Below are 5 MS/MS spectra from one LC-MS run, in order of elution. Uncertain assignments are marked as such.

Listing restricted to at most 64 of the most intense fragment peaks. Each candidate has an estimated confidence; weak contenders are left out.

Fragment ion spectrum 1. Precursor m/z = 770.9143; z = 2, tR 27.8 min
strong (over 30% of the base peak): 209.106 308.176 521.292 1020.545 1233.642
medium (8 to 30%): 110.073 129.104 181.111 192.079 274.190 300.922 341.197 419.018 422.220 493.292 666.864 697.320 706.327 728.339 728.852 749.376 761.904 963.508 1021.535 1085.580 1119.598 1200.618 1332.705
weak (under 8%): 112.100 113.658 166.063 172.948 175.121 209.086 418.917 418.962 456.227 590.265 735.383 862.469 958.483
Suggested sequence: AHVNVGTIGHVDHGK - 99%
Modified residues: none
Molecular formula: C66H105N23O20
Matched peaks: 209.106 b2, 308.176 b3, 1020.545 y10, 521.292 b5, 1233.642 y12, 761.904 precursor-H2O^2, 1332.705 y13, 341.197 y3, 422.220 b4, 749.376 y7, 666.864 y13^2, 1200.618 b12, 1119.598 y11, 963.508 y9, 110.073 H immonium, 1085.580 b11, 181.111 a2, 493.292 a5, 129.104 y1-H2O, 862.469 y8, 735.383 y14^2, 456.227 y4

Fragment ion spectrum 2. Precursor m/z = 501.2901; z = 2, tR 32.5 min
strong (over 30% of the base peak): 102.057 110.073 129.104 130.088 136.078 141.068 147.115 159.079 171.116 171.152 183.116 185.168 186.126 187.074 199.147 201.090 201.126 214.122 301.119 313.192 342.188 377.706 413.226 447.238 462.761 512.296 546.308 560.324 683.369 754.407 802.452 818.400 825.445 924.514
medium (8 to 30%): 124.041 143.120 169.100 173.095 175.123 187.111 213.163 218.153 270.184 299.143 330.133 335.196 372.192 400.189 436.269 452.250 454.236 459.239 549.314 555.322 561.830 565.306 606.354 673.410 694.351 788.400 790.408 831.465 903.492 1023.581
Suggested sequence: unknown

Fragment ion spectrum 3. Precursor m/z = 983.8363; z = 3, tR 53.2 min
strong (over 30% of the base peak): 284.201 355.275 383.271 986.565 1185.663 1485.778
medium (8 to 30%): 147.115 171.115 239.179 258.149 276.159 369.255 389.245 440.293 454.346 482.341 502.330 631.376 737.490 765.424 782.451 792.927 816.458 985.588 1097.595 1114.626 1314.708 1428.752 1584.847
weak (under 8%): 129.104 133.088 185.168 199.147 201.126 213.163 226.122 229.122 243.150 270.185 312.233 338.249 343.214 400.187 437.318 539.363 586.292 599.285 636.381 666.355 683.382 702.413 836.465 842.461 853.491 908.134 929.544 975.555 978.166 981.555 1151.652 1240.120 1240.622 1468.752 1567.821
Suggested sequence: DINKDTIDYVENFDGSEKEPAILPAR - 60%
Matched peaks: 1240.622 y22^2 iso1, 201.126 a2, 343.214 y3, 1240.120 y22^2, 229.122 b2, 586.292 b5

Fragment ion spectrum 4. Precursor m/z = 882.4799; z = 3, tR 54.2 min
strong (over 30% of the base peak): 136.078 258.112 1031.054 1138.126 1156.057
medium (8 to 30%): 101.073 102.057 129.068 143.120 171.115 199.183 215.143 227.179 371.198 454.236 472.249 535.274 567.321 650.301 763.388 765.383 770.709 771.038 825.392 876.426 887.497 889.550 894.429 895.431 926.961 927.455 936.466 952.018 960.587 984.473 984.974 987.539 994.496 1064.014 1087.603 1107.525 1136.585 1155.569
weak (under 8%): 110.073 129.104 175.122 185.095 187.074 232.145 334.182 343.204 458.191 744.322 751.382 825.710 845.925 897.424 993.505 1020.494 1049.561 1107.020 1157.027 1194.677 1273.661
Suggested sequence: GAEITISAEGADEKEAIAGLTETLKK - 90%
Modified residues: none
Molecular formula: C113H193N29O43
Matched peaks: 1031.054 y20^2, 1138.126 y22^2, 258.112 b3, 1087.603 y21^2, 129.068 b2, 987.539 y19^2, 454.236 b5-H2O, 472.249 b5, 960.587 y9, 889.550 y8, 887.497 y17^2, 371.198 b4, 567.321 b6-H2O, 952.018 y18^2, 102.057 E immonium, 101.073 a2, 343.204 a4, 129.104 y1-H2O
Probable co-eluting peptide: DAIDTPHTFDDQEYVMIDTAGMR (3+), giving 175.122 y1, 187.074 b2, 535.274 y5, 650.301 y6, 763.388 y7, 894.429 y8, 993.505 y9

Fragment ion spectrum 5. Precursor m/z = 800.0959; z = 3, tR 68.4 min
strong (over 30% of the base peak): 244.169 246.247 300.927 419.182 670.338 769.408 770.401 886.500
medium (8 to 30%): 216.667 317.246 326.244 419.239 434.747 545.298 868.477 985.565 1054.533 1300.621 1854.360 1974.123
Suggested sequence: HTVFGQVVEGMDLVDLISDVPK - 90%
Modified residues: none
Molecular formula: C107H172N26O34S
Matched peaks: 244.169 y2, 670.338 b6, 769.408 b7, 886.500 y8, 868.477 b8, 985.565 y9, 1054.533 b10, 434.747 y8-H2O^2, 1300.621 b12, 545.298 y5

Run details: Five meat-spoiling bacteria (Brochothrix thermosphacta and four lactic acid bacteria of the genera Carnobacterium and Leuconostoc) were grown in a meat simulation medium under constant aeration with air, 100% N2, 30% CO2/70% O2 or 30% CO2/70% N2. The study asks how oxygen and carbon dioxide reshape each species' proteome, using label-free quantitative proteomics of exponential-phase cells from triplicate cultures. Sample conditions: material: bacterial cells; medium: meat simulation medium; time: exponential growth phase. Protease used: trypsin. Fragmentation: HCD; instrument: Q Exactive HF-X.